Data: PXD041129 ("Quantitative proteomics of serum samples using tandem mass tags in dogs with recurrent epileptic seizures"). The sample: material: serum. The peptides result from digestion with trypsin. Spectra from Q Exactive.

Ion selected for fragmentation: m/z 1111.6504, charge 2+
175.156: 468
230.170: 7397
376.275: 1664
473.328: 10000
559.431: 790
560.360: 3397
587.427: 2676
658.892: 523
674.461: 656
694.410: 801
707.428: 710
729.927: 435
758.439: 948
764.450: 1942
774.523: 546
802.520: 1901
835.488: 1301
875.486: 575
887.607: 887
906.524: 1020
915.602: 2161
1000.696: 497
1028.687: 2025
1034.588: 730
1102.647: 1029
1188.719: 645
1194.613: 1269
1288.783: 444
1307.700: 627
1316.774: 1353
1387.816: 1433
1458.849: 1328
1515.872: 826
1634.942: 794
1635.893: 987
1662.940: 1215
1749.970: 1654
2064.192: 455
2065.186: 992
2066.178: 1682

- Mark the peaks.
  376.28 y1 +K(tmt)
473.33 y2 +P
560.36 y3 +S
707.43 y4 +F
764.45 y5 +G
835.49 y6 +A
906.52 y7 +A
1034.59 y8 +Q
1194.61 y9 +C(cam)
1307.70 y10 +I
587.43 b1 +(tmt)-K(tmt)
674.46 b2 +S
802.52 b3 +Q
915.60 b4 +L
1028.69 b5 +I
1188.72 b6 +C(cam)
1316.77 b7 +Q
658.89 b7++
1387.82 b8 +A
694.41 b8++
1458.85 b9 +A
729.93 b9++
1515.87 b10 +G
758.44 b10++
1662.94 b11 +F
1749.97 b12 +S
875.49 b12++
559.43 a1
774.52 a3
887.61 a4
1000.70 a5
1288.78 a7
1634.94 a11
1102.65 p-H2O++
230.17 intact tag

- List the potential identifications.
  (tmt)-K(tmt)SQLIC(cam)QAAGFSPK(tmt) (99%)

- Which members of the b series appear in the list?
  b1, b2, b3, b4, b5, b6, b7, b8, b9, b10, b11 and b12.

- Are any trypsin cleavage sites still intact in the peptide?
  No cut occurred after K1, so the count is 1.

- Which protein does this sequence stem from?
  Ig-like domain-containing protein (A0A8C0Q5S7), residues 107 to 120; the same sequence is also encoded elsewhere (other genes: 3).